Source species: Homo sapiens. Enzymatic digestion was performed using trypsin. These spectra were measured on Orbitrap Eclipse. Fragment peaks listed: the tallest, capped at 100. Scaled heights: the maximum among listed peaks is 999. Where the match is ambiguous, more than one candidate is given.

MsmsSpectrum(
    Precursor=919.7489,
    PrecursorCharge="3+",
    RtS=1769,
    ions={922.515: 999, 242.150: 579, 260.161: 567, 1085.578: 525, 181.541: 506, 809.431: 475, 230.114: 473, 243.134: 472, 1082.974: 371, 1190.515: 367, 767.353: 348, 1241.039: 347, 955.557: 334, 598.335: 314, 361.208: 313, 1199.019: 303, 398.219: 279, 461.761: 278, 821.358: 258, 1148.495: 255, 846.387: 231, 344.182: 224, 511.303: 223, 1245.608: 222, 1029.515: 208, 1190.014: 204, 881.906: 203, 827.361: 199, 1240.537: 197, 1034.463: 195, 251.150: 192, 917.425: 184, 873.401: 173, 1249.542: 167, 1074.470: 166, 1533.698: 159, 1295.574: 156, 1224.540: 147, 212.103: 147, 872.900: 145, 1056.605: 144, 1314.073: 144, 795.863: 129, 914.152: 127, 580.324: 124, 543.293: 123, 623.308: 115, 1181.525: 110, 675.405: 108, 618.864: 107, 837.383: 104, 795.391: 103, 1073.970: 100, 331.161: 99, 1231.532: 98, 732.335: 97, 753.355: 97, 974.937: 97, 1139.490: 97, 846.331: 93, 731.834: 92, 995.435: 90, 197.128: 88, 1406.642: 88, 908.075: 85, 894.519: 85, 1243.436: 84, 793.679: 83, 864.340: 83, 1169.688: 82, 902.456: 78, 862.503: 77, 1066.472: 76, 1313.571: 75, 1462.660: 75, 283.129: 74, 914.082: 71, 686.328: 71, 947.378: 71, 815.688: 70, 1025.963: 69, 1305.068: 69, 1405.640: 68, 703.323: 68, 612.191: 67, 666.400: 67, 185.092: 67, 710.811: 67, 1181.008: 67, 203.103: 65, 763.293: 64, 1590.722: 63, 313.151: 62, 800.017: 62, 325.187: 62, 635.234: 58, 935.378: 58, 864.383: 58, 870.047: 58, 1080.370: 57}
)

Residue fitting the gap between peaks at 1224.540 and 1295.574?
Taking the difference yields 71.034, in agreement with alanine (A), residue mass 71.037.

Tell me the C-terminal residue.
Leucine or isoleucine, L/I.

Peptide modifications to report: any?
Yes, specifically carbamidomethylation on C10 and carbamidomethylation on C11.

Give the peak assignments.
int. SP at 185.092 | int. TT at 203.103 | int. PN at 212.103 | int. TQ at 230.114 | y2-18 at 242.150 | y2-17 at 243.134 | b2 at 251.150 | y2 at 260.161 | int. TTQ-18 at 313.151 | int. PNI at 325.187 | int. TTQ at 331.161 | y3-17 at 344.182 | y3 at 361.208 | b3 at 398.219 | b8(2+) at 461.761 | b4 at 511.303 | b9(2+) at 543.293 | b5-18 at 580.324 | b5 at 598.335 | b10(2+) at 623.308 | b11(2+) at 703.323 | b12(2+) at 731.834 | b12(2+) 13C at 732.335 | b13(2+) at 767.353 | b14(2+) at 795.863 | b7 at 809.431 | b15-18(2+) at 837.383 | b15(2+) at 846.387 | b16-18(2+) at 872.900 | b16-18(2+) 13C at 873.401 | b16(2+) at 881.906 | a8 at 894.519 | precursor-17(3+) at 914.082 | b17(2+) at 917.425 | b8 at 922.515 | b18(2+) at 974.937 | y9 at 995.435 | y10 at 1066.472 | b20-18(2+) at 1073.970 | b20-17(2+) at 1074.470 | b20(2+) at 1082.974 | b9 at 1085.578 | b21-18(2+) at 1139.490 | b21(2+) at 1148.495 | b22-18(2+) at 1190.014 | b22-17(2+) at 1190.515 | b22(2+) at 1199.019 | y12 at 1224.540 | b23-18(2+) at 1240.537 | b23-17(2+) at 1241.039 | b10 at 1245.608 | b23(2+) at 1249.542 | y13 at 1295.574 | b24-17(2+) at 1305.068 | b24(2+) at 1313.571 | y24-17(2+) at 1314.073 | b11 at 1405.640 | b11 13C at 1406.642 | b12 at 1462.660 | b13 at 1533.698 | b14 at 1590.722

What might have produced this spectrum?
  IHFISPNIYC(cam)C(cam)GAGTAADTDMTTQL | 99%